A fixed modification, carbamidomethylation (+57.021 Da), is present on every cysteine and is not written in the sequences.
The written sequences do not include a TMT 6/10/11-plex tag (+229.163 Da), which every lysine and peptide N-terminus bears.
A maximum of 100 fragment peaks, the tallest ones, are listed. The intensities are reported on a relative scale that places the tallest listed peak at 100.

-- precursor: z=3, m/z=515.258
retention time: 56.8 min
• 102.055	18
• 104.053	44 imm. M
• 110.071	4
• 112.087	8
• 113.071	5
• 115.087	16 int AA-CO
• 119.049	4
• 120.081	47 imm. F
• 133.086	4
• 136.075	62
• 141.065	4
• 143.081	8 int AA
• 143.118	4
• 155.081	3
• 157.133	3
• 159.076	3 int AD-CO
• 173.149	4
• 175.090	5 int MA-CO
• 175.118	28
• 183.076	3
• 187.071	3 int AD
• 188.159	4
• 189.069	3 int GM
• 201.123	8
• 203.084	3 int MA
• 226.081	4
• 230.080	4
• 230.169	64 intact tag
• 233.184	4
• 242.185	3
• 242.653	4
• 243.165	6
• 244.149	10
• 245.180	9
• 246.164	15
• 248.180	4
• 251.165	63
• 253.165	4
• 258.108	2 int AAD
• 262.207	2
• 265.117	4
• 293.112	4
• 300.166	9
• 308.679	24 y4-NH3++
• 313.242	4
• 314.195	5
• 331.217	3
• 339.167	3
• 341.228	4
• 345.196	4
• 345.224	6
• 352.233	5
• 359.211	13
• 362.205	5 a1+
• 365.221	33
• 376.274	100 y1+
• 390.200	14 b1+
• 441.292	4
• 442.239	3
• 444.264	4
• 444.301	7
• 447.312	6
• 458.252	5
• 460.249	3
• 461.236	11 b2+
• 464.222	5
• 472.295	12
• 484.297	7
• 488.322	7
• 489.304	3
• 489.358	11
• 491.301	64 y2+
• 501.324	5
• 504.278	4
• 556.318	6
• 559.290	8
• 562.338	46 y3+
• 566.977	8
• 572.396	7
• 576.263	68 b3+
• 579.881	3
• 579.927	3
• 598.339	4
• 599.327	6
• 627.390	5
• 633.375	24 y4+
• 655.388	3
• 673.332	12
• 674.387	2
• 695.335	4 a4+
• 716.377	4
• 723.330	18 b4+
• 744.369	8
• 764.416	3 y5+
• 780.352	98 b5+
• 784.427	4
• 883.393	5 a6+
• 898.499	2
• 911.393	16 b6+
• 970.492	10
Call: CADFGMAADK
Probability correct: 99%
Mods: only the fixed ones; Cleavages seen: 9 of 9; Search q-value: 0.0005; From protein: Propionyl-CoA carboxylase beta chain, mitochondrial (Pccb, Q99MN9); Location: 92-101; Protein's organism: Mus musculus; Neutral mass: 1542.752 Da; Order not shown by the fragments: none

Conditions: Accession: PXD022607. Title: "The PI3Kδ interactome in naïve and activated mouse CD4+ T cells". Sample origin: Mus musculus. Recorded for this sample: material: CD4+ T cell blasts; extract: streptavidin affinity purification; mixed: p110δ-AviTag vs control pull-down, unstimulated vs TCR-stimulated. Protease: trypsin. Acquisition details: instrument Q Exactive Plus, fragmentation HCD.